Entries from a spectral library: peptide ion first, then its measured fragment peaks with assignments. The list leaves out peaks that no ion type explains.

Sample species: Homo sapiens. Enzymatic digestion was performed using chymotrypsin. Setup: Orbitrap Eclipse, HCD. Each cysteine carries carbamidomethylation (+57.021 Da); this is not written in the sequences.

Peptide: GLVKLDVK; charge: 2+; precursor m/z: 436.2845
129.102 100 y1-H2O+
130.086 15 y1-NH3+
143.118 39 a2+
147.113 26 y1+
171.113 13 b2+
228.171 10 y2-H2O+
229.155 12 y2-NH3+
246.181 33 y2+
456.285 13 y4-H2O+
474.292 9 y4+
602.386 12 y5+
626.388 16 b6+
701.455 11 y6+
Conf.: firm